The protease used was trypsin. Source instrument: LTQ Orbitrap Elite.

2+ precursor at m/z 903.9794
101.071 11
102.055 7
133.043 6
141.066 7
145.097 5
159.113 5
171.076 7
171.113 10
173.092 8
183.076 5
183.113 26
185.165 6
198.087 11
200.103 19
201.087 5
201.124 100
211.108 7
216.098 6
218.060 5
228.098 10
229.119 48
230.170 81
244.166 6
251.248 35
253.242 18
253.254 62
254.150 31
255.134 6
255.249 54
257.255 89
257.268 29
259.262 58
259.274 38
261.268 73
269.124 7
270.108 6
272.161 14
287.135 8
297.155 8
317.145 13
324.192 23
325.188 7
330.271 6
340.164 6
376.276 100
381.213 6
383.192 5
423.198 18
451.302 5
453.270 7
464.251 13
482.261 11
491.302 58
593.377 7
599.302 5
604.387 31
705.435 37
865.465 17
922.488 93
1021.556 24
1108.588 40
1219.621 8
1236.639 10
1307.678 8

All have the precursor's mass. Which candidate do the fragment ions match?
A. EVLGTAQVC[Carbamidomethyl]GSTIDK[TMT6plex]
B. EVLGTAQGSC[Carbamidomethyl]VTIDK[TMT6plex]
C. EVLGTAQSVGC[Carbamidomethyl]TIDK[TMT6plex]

C, EVLGTAQSVGC[Carbamidomethyl]TIDK[TMT6plex].

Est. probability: 99%
Fragment assignments: imm. Q 101.071 | a1 102.055 | imm. C(cam) 133.043 | internal TA-CO 145.097 | internal LG 171.113 | internal TA 173.092 | internal QS-H2O 198.087 | internal AQ 200.103 | a2 201.124 | b2-H2O 211.108 | internal QS 216.098 | internal GC[Carbamidomethyl] 218.060 | b2 229.119 | intact tag 230.170 | internal LGT-H2O 254.150 | internal AQS-H2O 269.124 | internal LGT 272.161 | internal AQS 287.135 | b3-H2O 324.192 | y1 376.276 | b4-H2O 381.213 | b5-H2O 482.261 | y2 491.302 | y3 604.387 | y4 705.435 | y5 865.465 | y6 922.488 | y7 1021.556 | y8 1108.588 | y9-NH3 1219.621 | y9 1236.639 | y10 1307.678